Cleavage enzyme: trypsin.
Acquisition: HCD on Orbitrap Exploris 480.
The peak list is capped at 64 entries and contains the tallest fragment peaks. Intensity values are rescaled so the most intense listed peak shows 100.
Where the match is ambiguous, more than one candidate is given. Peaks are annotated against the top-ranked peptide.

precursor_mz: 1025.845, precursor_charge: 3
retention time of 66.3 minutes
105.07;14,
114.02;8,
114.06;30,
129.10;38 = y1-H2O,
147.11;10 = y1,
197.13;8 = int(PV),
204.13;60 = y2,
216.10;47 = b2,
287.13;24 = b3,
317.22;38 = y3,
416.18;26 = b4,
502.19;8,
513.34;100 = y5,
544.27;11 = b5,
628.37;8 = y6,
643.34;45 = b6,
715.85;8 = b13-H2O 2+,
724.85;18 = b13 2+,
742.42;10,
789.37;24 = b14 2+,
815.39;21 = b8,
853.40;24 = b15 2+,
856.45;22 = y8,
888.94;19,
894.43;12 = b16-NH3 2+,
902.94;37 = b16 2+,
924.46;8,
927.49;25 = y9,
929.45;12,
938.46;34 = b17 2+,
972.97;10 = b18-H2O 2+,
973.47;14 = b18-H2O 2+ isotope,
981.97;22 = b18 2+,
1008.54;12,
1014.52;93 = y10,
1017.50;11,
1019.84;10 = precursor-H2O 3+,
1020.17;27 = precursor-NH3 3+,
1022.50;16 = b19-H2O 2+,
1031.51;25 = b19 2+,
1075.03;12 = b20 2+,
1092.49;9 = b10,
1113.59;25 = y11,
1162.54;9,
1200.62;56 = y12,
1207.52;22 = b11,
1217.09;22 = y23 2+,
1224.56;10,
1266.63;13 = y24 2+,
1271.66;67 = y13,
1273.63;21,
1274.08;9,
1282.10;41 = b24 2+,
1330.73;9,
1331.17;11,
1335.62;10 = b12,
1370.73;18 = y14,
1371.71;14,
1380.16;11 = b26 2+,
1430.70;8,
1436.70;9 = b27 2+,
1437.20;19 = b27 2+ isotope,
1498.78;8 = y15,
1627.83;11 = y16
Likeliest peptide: SQAEKVGDNYDKIEQVASVSANNDPVIGK, probability 99%
Calculated monoisotopic mass: 3074.5156 Da
Bond coverage: 23 of 28
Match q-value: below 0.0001
Neutral mass: 3074.513 Da